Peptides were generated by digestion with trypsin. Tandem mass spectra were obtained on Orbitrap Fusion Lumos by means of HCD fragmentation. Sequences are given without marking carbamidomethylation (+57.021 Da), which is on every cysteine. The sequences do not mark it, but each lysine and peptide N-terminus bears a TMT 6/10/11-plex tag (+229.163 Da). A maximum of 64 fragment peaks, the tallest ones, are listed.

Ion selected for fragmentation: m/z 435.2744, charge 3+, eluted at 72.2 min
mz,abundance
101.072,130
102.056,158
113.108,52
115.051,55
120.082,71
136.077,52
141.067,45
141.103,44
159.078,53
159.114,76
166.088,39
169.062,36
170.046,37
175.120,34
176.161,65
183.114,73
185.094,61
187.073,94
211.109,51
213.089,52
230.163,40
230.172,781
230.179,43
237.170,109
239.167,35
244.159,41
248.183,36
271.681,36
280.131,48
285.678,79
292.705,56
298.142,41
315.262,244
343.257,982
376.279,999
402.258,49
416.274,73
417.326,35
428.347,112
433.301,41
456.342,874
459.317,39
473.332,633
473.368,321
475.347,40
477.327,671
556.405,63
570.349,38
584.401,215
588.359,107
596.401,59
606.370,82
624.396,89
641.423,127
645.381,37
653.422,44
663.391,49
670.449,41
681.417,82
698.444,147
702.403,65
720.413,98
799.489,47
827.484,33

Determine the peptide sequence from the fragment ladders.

A precursor at m/z 435.2744 with charge 3+ means a neutral mass of 1302.801 Da.

Start at 19.018 (water plus a proton) and follow the y series from the C-terminus:
y1 376.279: +357.261 = K(+229.16)
y2 477.327: +101.048 = T
y3 606.370: +129.043 = E
y4 663.391: +57.021 = G
y5 720.413: +57.022 = G
Last y ion to whole peptide (MH+): 583.40 = an open gap

The b series is read from the N-terminus and starts from a proton (1.007):
b1 343.257: +342.250 = L/I with the terminal +229.16
b2 456.342: +113.085 = L/I
b3 584.401: +128.059 = Q
b4 641.423: +57.022 = G
b5 698.444: +57.021 = G
b6 827.484: +129.040 = E
Last b -> MH+ - H2O (whole peptide): 458.31 = a gap that fits K(+229.16) + T (order open)

Spectrum assigned to LLQGGETK (calc. 1302.791 Da). Telling L from I takes more than these masses.

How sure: 99%
Annotation: 376.28: y1; 343.26: b1; 456.34: b2; 230.17: tag ion; 477.33: y2; 315.26: a1; 584.40: b3; 102.06: Imm-E; 698.44: b5; 101.07: Imm-Q; 641.42: b4; 428.35: a2; 588.36: y3-H2O; 720.41: y5; 187.07: internal GE; 624.40: b4-NH3; 681.42: b5-NH3; 606.37: y3; 702.40: y5-H2O; 556.41: a3; 115.05: internal GG; 159.08: internal GE-CO; 663.39: y4; 799.49: a6; 670.45: a5; 230.16: y2-H2O++; 459.32: y2-H2O; 645.38: y4-H2O; 169.06: internal GE-H2O; 239.17: y2++; 827.48: b6